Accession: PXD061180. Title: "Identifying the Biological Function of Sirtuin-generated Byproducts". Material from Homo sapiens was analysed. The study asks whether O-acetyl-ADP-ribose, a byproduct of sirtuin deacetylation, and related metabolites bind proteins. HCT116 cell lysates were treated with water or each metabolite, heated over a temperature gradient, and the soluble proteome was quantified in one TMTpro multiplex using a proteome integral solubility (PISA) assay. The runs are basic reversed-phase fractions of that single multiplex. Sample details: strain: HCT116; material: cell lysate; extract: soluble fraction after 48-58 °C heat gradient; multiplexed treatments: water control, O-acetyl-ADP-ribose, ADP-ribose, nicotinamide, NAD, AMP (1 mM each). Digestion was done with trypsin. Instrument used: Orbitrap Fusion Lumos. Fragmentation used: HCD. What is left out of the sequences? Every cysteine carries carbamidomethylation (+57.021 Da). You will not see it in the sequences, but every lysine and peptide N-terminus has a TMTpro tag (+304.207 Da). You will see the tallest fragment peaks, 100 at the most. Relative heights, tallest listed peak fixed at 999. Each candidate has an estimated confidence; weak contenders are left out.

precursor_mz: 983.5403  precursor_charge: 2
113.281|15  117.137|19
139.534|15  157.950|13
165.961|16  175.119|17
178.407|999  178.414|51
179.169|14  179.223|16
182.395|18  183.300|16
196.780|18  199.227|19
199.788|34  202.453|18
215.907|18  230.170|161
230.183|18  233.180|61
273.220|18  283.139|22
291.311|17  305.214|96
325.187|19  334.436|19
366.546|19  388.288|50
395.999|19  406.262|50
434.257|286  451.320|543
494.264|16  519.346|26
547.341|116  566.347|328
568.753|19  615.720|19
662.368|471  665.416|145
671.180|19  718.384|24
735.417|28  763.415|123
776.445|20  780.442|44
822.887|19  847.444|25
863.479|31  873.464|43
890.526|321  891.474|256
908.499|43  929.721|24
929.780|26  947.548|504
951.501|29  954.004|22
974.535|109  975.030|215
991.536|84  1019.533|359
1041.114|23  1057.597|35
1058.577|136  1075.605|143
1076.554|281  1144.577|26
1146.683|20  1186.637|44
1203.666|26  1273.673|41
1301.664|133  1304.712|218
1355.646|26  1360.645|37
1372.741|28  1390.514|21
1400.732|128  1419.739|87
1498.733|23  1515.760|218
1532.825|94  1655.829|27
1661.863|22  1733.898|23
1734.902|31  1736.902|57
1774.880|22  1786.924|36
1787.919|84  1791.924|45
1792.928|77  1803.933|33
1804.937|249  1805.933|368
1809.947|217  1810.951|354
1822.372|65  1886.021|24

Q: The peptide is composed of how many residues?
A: Residue count: 12.

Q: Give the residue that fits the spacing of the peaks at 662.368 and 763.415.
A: The step is 101.047; threonine (T) has residue mass 101.048 and matches it.

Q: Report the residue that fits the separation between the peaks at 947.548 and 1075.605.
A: The gap is 128.057, which matches glutamine (Q), residue mass 128.059.

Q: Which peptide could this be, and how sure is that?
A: ELDTQQGPQVDK (99%)

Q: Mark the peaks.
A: 451.32 [y1], 566.35 [y2], 665.42 [y3], 890.53 [y5], 947.55 [y6], 1075.61 [y7], 1203.67 [y8], 1304.71 [y9], 1419.74 [y10], 1532.83 [y11], 434.26 [b1], 547.34 [b2], 662.37 [b3], 763.42 [b4], 891.47 [b5], 1019.53 [b6], 1076.55 [b7], 1301.66 [b9], 1400.73 [b10], 1515.76 [b11], 776.45 [y4-NH3], 1057.60 [y7-H2O], 1058.58 [y7-NH3], 1186.64 [y8-NH3], 873.46 [b5-H2O], 1498.73 [b11-NH3], 406.26 [a1], 519.35 [a2], 735.42 [a4], 863.48 [a5], 991.54 [a6], 1273.67 [a9], 1372.74 [a10], 974.54 [p-H2O 2+], 975.03 [p-NH3 2+], 283.14 [internal QGP], 325.19 [internal PQV], 305.21 [tag ion]

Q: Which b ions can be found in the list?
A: b1, b2, b3, b4, b5, b6, b7, b9, b10 and b11.